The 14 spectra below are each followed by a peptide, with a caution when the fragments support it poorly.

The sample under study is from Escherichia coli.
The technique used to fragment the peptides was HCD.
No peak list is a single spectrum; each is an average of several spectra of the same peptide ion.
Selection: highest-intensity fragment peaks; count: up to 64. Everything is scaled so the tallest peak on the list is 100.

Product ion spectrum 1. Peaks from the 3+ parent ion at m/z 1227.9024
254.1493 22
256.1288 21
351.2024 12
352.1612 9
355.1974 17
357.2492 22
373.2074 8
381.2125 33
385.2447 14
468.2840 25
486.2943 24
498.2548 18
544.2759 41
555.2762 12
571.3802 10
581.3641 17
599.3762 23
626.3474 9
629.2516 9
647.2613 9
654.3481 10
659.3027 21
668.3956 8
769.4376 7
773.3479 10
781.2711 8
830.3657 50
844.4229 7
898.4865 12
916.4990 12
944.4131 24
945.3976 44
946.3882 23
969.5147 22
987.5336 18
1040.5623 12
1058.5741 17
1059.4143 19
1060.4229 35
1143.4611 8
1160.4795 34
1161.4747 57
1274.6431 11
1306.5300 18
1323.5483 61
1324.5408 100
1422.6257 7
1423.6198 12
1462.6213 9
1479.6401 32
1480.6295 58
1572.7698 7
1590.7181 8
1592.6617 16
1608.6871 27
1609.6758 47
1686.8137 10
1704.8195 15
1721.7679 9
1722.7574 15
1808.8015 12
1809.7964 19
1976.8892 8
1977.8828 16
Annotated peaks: 381.2125 = y3 +YAK; 544.2759 = y4 +Y; 659.3027 = y5 +D; 773.3479 = y6 +N; 830.3657 = y7 +G; 945.3976 = y8 +N[+0.9840]; 1060.4229 = y9 +D; 1161.4747 = y10 +T; 1324.5408 = y11 +Y; 1423.6198 = y12 +V; 1480.6295 = y13 +G; 1609.6758 = y14 +E; 1722.7574 = y15 +I; 1809.7964 = y16 +S; 1977.8828 = y18 +PA; 385.2447 = b4; 486.2943 = b5 +T; 599.3762 = b6 +L; 916.4990 = b9 +STE; 987.5336 = b10 +A; 1058.5741 = b11 +A; 1274.6431 = b13 +TD; 1704.8195 = b18; 1143.4611 = y10-H2O; 1306.5300 = y11-H2O; 1462.6213 = y13-H2O; 1592.6617 = y14-NH3; 254.1493 = b3-H2O; 468.2840 = b5-H2O; 581.3641 = b6-H2O; 668.3956 = b7-H2O; 769.4376 = b8-H2O; 898.4865 = b9-H2O; 969.5147 = b10-H2O; 1040.5623 = b11-H2O; 1572.7698 = b17-H2O; 1686.8137 = b18-H2O; 357.2492 = a4; 571.3802 = a6; 256.1288 = int. PAS; 373.2074 = int. TGIT; 498.2548 = int. PASIE; 555.2762 = int. PASIEG; 946.3882 = y8 iso1
Match: LTGITLSTEAATDTGGTNPASIEGVYTDN[+0.9840]GNDYYAK (99%)
Formula: C157H241N39O63; Calculated mass: 3680.6853 Da; Protein's organism: Escherichia coli

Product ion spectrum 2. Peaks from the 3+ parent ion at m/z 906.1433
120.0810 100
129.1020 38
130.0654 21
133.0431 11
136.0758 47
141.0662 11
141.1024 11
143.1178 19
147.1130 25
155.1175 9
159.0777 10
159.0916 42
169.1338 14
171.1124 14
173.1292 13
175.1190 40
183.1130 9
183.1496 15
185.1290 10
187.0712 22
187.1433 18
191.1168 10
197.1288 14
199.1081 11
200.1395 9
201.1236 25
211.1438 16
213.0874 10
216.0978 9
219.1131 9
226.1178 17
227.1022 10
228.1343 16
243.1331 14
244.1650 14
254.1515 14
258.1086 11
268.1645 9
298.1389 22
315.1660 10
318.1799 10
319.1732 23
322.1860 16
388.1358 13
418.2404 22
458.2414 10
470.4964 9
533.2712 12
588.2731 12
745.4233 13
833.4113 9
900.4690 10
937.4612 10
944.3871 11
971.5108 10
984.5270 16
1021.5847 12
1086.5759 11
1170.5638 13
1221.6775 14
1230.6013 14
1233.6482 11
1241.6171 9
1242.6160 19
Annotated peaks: 175.1190 = y1 +R; 319.1732 = y3 +SG; 418.2404 = y4 +V; 533.2712 = y5 +D; 745.4233 = y7 +VL; 1230.6013 = y11; 315.1660 = y6-NH3^2+; 984.5270 = y9-H2O; 197.1288 = b2-H2O; 254.1515 = b3-H2O; 187.1433 = a2; 244.1650 = a3; 900.4690 = precursor-NH3^3+; 318.1799 = int. GFL; 120.0810 = immonium F
Match: LTGFLN[+0.9840]NITLGELVNNQEVLDVSGR (45%); alternatively LTGFLNN[+0.9840]ITLGELVNNQEVLDVSGR (40%)
These differ only in where the modification sits.
Protein's organism: Escherichia coli

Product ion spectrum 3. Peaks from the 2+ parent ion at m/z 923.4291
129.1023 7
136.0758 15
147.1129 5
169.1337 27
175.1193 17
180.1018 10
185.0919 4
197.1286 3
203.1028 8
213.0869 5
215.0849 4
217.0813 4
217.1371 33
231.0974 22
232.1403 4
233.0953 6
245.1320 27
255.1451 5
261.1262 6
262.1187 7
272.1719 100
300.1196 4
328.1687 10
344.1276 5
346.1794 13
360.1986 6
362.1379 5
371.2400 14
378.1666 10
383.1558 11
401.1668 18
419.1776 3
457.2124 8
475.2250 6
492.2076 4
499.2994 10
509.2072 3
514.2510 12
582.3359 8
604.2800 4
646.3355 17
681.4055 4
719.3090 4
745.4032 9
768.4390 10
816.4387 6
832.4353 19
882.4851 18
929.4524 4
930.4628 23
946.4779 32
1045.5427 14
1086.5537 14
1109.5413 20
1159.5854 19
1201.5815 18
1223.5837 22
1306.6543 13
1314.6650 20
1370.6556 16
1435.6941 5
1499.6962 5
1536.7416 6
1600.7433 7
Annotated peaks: 175.1193 = y1 +R; 272.1719 = y2 +P; 371.2400 = y3 +V; 499.2994 = y4 +Q; 646.3355 = y5 +M[+15.9949]; 745.4032 = y6 +V; 832.4353 = y7 +S; 946.4779 = y8 +N; 1109.5413 = y9 +Y; 245.1320 = b2 +LM; 346.1794 = b3 +T; 475.2250 = b4 +E; 255.1451 = y2-NH3; 582.3359 = y5-CH4SO; 681.4055 = y6-CH4SO; 768.4390 = y7-CH4SO; 882.4851 = y8-CH4SO; 929.4524 = y8-NH3; 1045.5427 = y9-CH4SO; 328.1687 = b3-H2O; 457.2124 = b4-H2O; 604.2800 = b5-H2O; 719.3090 = b6-H2O; 217.1371 = a2; 169.1337 = int. VP-CO; 197.1286 = int. VP; 203.1028 = int. TE-CO; 213.0869 = int. TE-H2O; 215.0849 = int. MT-H2O; 231.0974 = int. TE; 233.0953 = int. MT; 344.1276 = int. MTE-H2O; 362.1379 = int. MTE; 378.1666 = int. TEF; 509.2072 = int. MTEF; 136.0758 = immonium Y
Match: LMTEFN[+0.9840]YNSVM[+15.9949]QVPR (99%)
Formula: C80H124N20O26S2; Calculated mass: 1844.8437 Da; Protein's organism: Escherichia coli

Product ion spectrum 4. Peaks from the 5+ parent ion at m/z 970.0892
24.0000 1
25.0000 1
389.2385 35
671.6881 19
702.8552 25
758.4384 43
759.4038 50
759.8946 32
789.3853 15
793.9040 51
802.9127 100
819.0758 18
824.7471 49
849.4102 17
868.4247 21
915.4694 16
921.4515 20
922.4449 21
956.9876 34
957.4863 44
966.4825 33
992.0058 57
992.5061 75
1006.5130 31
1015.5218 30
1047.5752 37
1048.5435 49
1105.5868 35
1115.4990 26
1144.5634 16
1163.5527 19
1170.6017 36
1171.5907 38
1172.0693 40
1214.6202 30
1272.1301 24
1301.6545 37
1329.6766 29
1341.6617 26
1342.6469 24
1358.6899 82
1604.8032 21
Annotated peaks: 389.2385 = y3 +LEK; 758.4384 = y7; 793.9040 = y15^2+; 992.5061 = b8; 702.8552 = b12^2+; 759.4038 = b13^2+ +L; 1604.8032 = b14 +S; 802.9127 = b14^2+; 915.4694 = b16^2+ +PQ; 1015.5218 = b18^2+ +TV; 824.7471 = b22^3+; 1272.1301 = b23^2+ +A; 1342.6469 = y13-H2O; 1214.6202 = y24-H2O^2+; 956.9876 = b17-H2O^2+; 957.4863 = b17-NH3^2+; 1006.5130 = b18-H2O^2+; 966.4825 = precursor-H2O^5+; 759.8946 = b13^2+ iso1
Match: LQEHFTVHQVANLSPQTVEQNAAIFAEAEGLLGSN[+0.9840]EN[+0.9840]VNAALLEK (25%); alternatively LQEHFTVHQVANLSPQTVEQN[+0.9840]AAIFAEAEGLLGSN[+0.9840]ENVNAALLEK (20%); alternatively LQEHFTVHQVANLSPQTVEQ[+0.9840]N[+0.9840]AAIFAEAEGLLGSNENVNAALLEK (15%); alternatively LQEHFTVHQVANLSPQTVEQN[+0.9840]AAIFAEAEGLLGSNEN[+0.9840]VNAALLEK (15%)
These differ only in where the modification sits.

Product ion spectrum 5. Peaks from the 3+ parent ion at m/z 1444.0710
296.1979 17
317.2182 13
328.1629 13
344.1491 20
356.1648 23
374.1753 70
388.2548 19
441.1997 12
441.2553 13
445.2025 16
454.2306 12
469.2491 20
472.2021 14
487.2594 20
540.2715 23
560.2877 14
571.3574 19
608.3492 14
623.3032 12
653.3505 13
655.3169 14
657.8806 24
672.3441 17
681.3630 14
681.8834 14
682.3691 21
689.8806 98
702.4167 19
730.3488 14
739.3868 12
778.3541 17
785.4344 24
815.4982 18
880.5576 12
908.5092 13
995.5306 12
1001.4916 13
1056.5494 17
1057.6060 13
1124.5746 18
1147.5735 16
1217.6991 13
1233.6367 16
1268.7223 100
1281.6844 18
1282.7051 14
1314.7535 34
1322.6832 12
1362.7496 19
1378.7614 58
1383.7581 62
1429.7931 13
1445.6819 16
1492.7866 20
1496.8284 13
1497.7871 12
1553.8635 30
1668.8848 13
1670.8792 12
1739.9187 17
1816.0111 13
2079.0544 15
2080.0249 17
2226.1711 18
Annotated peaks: 672.3441 = y6; 785.4344 = y7 +L; 1056.5494 = y10 +SAI; 1281.6844 = y12 +PQ; 1378.7614 = y13 +P; 689.8806 = y13^2+; 1492.7866 = y14 +N; 1816.0111 = y17 +PII; 908.5092 = y17^2+; 1124.5746 = y21^2+; 1001.4916 = b10; 608.3492 = y6-CH4SO; 655.3169 = y6-NH3; 328.1629 = y6-NH3^2+; 441.2553 = y8-NH3^2+; 1217.6991 = y12-CH4SO; 1314.7535 = y13-CH4SO; 657.8806 = y13-CH4SO^2+; 681.3630 = y13-NH3^2+; 296.1979 = b3-H2O; 540.2715 = b5-H2O; 653.3505 = b6-H2O; 1445.6819 = b14-H2O; 344.1491 = int. VED; 1282.7051 = y12 iso1
Match: LTVEDLTGGN[+0.9840]FTITN[+0.9840]GGVFGSLMSTPIINPPQSAILGM[+15.9949]HAIK (60%)

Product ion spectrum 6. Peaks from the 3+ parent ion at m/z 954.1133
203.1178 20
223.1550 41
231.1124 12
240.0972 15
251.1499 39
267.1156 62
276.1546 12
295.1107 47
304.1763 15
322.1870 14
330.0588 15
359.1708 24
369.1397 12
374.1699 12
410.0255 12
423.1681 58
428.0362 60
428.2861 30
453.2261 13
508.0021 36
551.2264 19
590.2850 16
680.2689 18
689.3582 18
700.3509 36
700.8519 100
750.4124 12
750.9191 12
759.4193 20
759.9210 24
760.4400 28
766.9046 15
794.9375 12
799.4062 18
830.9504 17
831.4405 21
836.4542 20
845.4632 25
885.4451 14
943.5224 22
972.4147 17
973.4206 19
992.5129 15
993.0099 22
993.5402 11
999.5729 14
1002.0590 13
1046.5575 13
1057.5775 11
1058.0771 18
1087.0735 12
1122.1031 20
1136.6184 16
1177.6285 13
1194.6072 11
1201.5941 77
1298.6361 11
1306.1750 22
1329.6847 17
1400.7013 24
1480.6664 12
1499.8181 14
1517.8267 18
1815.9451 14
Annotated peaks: 760.4400 = y7; 295.1107 = b2 +M[+15.9949]F; 423.1681 = b3 +Q; 551.2264 = b4 +Q; 680.2689 = b5 +E; 999.5729 = y9-H3PO4; 1329.6847 = y11-H2O; 1517.8267 = y14-H3PO4; 759.4193 = y14-H3PO4^2+; 799.4062 = y14-H2O^2+; 794.9375 = y15-H3PO4^2+; 885.4451 = y16-H3PO4^2+; 992.5129 = y18-H3PO4^2+; 231.1124 = b2-CH4SO; 359.1708 = b3-CH4SO; 267.1156 = a2; 759.9210 = y14-H3PO4^2+ iso1; 993.0099 = y18-H3PO4^2+ iso1
Match: M[+15.9949]FQQEVTIT[+79.9663]APNGLHT[+79.9663]RPAAQFVK (60%); alternatively M[+15.9949]FQQEVT[+79.9663]ITAPNGLHT[+79.9663]RPAAQFVK (25%)
These differ only in where the modification sits.
Protein's organism: Escherichia coli

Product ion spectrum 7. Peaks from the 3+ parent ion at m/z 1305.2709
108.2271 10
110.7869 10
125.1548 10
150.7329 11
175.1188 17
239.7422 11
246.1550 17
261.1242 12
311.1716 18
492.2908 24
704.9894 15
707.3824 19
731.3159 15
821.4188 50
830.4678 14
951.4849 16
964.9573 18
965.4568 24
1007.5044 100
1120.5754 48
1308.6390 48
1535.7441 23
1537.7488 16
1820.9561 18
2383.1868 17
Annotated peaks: 175.1188 = y1 +R; 246.1550 = y2 +A; 492.2908 = y4 +FV; 707.3824 = y7 +GSA; 821.4188 = y8 +N; 1007.5044 = y9 +W; 1120.5754 = y10 +I; 1308.6390 = y12 +GM; 1535.7441 = y14 +NL; 1820.9561 = y17 +GEV; 261.1242 = b2 +LM[+15.9949]
Match: LM[+15.9949]PN[+0.9840]VAAFNSDNPANPYMEGEVNLGMIWNGSAFVAR (25%); alternatively LM[+15.9949]PNVAAFN[+0.9840]SDNPANPYMEGEVNLGMIWNGSAFVAR (20%); alternatively LM[+15.9949]PNVAAFNSDNPAN[+0.9840]PYMEGEVNLGMIWNGSAFVAR (20%); alternatively LM[+15.9949]PNVAAFNSDN[+0.9840]PANPYMEGEVNLGMIWNGSAFVAR (20%)
These differ only in where the modification sits.
Protein's organism: Escherichia coli

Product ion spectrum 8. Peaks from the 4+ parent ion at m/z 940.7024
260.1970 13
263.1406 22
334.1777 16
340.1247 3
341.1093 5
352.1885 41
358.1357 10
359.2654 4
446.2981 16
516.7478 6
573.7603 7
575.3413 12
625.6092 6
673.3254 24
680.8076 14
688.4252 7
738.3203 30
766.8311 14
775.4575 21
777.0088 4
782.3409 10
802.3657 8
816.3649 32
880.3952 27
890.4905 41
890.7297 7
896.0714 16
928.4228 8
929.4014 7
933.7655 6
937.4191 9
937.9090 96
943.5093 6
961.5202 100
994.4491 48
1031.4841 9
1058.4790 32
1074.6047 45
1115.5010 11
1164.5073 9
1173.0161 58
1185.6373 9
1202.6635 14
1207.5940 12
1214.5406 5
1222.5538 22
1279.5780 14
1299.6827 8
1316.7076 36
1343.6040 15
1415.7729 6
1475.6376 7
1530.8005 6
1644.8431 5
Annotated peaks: 260.1970 = y2 +LK; 359.2654 = y3 +V; 446.2981 = y4 +S; 575.3413 = y5 +E; 688.4252 = y6 +L; 775.4575 = y7 +S; 890.4905 = y8 +D; 961.5202 = y9 +A; 1074.6047 = y10 +L; 1202.6635 = y11 +Q; 1316.7076 = y12 +N; 1415.7729 = y13 +V; 1530.8005 = y14 +D; 1644.8431 = y15 +N; 1031.4841 = b8; 573.7603 = b9^2+ +D; 680.8076 = b11^2+ +VD; 1475.6376 = b12 +D; 738.3203 = b12^2+; 766.8311 = b13^2+ +G; 816.3649 = b14^2+ +V; 880.3952 = b15^2+ +Q; 937.9090 = b16^2+ +D; 625.6092 = b16^3+; 994.4491 = b17^2+ +I; 1058.4790 = b18^2+ +Q; 1115.5010 = b19^2+ +N; 1173.0161 = b20^2+ +D; 782.3409 = b20^3+; 1222.5538 = b21^2+ +V; 1279.5780 = b22^2+ +N; 1343.6040 = b23^2+ +Q; 896.0714 = b23^3+; 933.7655 = b24^3+ +L; 1185.6373 = y11-NH3; 1299.6827 = y12-NH3; 929.4014 = b16-NH3^2+; 1164.5073 = b20-NH3^2+; 358.1357 = int. QND
Match: MFNRPNRN[+0.9840]DVDDGVQDIQNDVNQLADSLESVLK (35%); alternatively MFN[+0.9840]RPNRNDVDDGVQDIQNDVNQLADSLESVLK (30%); alternatively MFNRPN[+0.9840]RNDVDDGVQDIQNDVNQLADSLESVLK (30%)
These differ only in where the modification sits.
Protein's organism: Escherichia coli

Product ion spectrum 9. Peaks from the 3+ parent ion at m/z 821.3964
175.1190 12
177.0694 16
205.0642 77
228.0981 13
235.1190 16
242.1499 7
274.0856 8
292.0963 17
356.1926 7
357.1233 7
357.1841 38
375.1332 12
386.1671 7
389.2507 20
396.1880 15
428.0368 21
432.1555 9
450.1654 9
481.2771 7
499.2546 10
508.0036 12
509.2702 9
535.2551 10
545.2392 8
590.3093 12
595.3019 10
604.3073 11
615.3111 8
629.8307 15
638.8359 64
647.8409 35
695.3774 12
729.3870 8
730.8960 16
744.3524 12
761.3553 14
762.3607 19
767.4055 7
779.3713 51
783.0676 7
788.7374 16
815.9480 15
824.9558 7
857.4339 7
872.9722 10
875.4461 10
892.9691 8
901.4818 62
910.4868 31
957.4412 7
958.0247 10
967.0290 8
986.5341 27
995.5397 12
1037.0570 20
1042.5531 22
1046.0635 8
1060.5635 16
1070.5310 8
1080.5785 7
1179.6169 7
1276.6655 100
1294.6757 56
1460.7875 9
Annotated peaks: 175.1190 = y1 +R; 389.2507 = y3 +TL; 762.3607 = y6 +EED; 875.4461 = y7 +L; 1060.5635 = y9 +GK; 205.0642 = b2 +M[+15.9949]G; 292.0963 = b3 +S; 450.1654 = b5 +TG; 615.3111 = y5-H2O; 857.4339 = y7-H2O; 1042.5531 = y9-H2O; 228.0981 = b3-CH4SO; 274.0856 = b3-H2O; 375.1332 = b4-H2O; 386.1671 = b5-CH4SO; 432.1555 = b5-H2O; 499.2546 = b6-CH4SO; 545.2392 = b6-H2O; 957.4412 = b11-H2O; 1070.5310 = b12-H2O; 177.0694 = a2; 788.7374 = precursor-H3PO4^3+; 242.1499 = int. GIA; 356.1926 = int. NGIA
Match: M[+15.9949]GSTGIGNGIAIPH[+79.9663]GKLEEDTLR (90%)
Formula: C100H169N30O38PS; Calculated mass: 2461.1672 Da; Protein's organism: Escherichia coli

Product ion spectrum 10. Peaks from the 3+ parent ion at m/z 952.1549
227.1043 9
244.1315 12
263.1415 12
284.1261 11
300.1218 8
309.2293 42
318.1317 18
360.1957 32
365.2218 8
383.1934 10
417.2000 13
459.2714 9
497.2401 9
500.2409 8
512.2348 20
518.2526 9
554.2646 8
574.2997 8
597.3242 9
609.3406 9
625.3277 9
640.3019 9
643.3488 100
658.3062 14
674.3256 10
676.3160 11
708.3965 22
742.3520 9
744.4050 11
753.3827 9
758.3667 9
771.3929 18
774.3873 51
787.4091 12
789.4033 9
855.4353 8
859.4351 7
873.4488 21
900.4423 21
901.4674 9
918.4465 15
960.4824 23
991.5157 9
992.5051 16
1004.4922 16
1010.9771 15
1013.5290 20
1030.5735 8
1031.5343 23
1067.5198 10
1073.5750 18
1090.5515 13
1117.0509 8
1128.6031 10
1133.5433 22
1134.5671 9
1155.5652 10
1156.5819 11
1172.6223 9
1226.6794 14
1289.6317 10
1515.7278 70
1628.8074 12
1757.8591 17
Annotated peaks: 459.2714 = y4; 574.2997 = y5 +N[+0.9840]; 744.4050 = y7 +GL; 859.4351 = y8 +D; 960.4824 = y9 +T; 1073.5750 = y10 +I; 674.3256 = b6; 787.4091 = b7 +I; 1128.6031 = b10 +ILD; 855.4353 = y16-NH3^2+
Match: MKDDAIIILDPVN[+0.9840]QDVITDGLN[+0.9840]NGIR (65%); alternatively MKDDAIIILDPVN[+0.9840]QDVITDGLNN[+0.9840]GIR (25%)
These differ only in where the modification sits.
Protein's organism: Escherichia coli

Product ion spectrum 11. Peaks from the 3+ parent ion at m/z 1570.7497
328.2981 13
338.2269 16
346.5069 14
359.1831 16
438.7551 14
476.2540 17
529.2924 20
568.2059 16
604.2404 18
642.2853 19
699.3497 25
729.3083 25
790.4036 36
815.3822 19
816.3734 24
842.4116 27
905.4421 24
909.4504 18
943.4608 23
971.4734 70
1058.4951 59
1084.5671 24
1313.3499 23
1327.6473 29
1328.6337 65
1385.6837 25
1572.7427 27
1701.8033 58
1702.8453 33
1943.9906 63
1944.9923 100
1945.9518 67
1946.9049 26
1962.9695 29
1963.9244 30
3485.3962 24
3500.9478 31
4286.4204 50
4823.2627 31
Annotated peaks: 359.1831 = y3 +DPK; 529.2924 = y5 +AV; 815.3822 = y8 +NGD; 971.4734 = y10 +GV; 1084.5671 = y11 +I; 1327.6473 = y14 +ATA; 842.4116 = y17^2+ +IWG; 1943.9906 = y19 +PY; 476.2540 = b4; 790.4036 = b7 +SNL; 905.4421 = b8 +D; 1701.8033 = b15; 1963.9244 = b17 +FD; 1945.9518 = b17-H2O; 1946.9049 = b17-NH3; 604.2404 = int. PNNDY; 1944.9923 = y19 iso1
Match: LTNFSNLDPDMLN[+0.9840]KPFDPNNDYSIPYIWGATAIGVNGDAVDPK (45%); alternatively LTNFSNLDPDMLNKPFDPNN[+0.9840]DYSIPYIWGATAIGVNGDAVDPK (25%); alternatively LTNFSNLDPDMLNKPFDPN[+0.9840]NDYSIPYIWGATAIGVNGDAVDPK (20%)
These differ only in where the modification sits.
Protein's organism: Escherichia coli

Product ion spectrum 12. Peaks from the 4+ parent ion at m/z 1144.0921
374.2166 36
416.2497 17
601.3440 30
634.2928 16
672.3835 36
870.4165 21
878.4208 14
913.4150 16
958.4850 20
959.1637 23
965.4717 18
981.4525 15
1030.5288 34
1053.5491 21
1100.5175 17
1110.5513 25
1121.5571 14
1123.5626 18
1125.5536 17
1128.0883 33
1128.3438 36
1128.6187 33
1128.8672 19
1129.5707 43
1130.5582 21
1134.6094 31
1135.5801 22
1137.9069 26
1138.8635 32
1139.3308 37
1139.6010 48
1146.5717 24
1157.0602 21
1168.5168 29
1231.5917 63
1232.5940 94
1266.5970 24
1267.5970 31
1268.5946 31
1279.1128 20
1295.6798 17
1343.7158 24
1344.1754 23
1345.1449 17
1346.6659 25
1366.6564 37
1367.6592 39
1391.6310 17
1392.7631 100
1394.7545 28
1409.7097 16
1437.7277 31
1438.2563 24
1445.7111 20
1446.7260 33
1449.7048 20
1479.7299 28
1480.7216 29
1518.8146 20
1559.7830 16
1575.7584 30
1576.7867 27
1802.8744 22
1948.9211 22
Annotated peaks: 1053.5491 = y10; 1295.6798 = y12 +EL; 1392.7631 = y13 +P; 1437.7277 = y42^3+; 913.4150 = b19^2+; 1100.5175 = b22^2+ +LNF; 1157.0602 = b23^2+ +I; 1266.5970 = b14-CH4SO; 1128.0883 = precursor-CH4SO^4+; 1139.6010 = precursor-H2O^4+; 1128.3438 = precursor-CH4SO^4+ iso1; 1267.5970 = b14-CH4SO iso1; 1268.5946 = b14-CH4SO iso2
Match: M[+15.9949]DGNKQEAALGAGAAHSEALNFIVN[+0.9840]TILAQKPELSAQLTAIGHR (55%)

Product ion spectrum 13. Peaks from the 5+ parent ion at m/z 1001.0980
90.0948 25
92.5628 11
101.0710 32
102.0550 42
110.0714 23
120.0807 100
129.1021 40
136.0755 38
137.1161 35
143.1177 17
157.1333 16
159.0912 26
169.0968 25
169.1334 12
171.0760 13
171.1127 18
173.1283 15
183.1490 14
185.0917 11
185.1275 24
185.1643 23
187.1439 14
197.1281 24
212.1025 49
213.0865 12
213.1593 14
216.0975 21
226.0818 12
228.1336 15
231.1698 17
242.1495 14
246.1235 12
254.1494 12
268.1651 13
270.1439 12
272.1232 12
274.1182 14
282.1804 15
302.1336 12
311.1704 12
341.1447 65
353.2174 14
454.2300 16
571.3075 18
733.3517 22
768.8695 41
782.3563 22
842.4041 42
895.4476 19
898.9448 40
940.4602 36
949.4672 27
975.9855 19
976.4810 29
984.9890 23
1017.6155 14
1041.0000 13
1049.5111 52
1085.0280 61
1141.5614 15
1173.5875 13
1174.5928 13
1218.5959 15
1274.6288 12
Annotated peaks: 231.1698 = y2 +LV; 571.3075 = y5 +PNE; 782.3563 = b7; 895.4476 = b8 +L; 733.3517 = b13^2+; 768.8695 = b14^2+ +A; 842.4041 = b15^2+ +F; 898.9448 = b16^2+ +L; 949.4672 = b17^2+ +T; 984.9890 = b18^2+ +A; 1049.5111 = b19^2+ +E; 1085.0280 = b20^2+ +A; 1141.5614 = b21^2+ +L; 213.1593 = y2-H2O; 254.1494 = b3-H2O; 940.4602 = b17-H2O^2+; 975.9855 = b18-H2O^2+; 976.4810 = b18-NH3^2+; 1041.0000 = b19-NH3^2+; 173.1283 = a2; 157.1333 = int. AL-CO; 185.1275 = int. AL; 212.1025 = int. PN; 216.0975 = int. SQ; 228.1336 = int. NL; 242.1495 = int. LQ; 272.1232 = int. AEA; 302.1336 = int. TAE; 341.1447 = int. PNE; 454.2300 = int. PNEL; 101.0710 = immonium Q; 102.0550 = immonium E; 110.0714 = immonium H; 120.0807 = immonium F
Match: LSAC[+57.0215]HNVLFTGHQAFLTAEALTSISQTTLQN[+0.9840]LSNLEKGETCPNELV (50%); alternatively LSAC[+57.0215]HNVLFTGHQAFLTAEALTSISQTTLQNLSN[+0.9840]LEKGETCPNELV (40%)
These differ only in where the modification sits.
Protein's organism: Escherichia coli

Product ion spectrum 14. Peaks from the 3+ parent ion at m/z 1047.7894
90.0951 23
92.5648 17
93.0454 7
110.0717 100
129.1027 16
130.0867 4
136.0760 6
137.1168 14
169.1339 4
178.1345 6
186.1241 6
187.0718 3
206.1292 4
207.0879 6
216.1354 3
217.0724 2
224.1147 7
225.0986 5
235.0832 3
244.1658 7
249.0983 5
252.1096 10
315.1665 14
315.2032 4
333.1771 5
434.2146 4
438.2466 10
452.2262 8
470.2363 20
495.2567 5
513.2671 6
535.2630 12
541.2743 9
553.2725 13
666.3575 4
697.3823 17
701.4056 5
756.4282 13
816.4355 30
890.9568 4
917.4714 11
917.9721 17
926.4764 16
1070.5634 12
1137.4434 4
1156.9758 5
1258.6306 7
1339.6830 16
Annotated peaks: 333.1771 = y3 +EGK; 470.2363 = y4 +H; 541.2743 = y5 +A; 1156.9758 = y20^2+; 553.2725 = b5; 666.3575 = b6 +L; 129.1027 = y1-H2O; 130.0867 = y1-NH3; 186.1241 = y2-H2O; 315.1665 = y3-H2O; 452.2262 = y4-H2O; 535.2630 = b5-H2O; 110.0717 = immonium H; 136.0760 = immonium Y
Match: LTNHSLYLYGHC[+57.0215]AEGDCREDEHAHEGK (60%)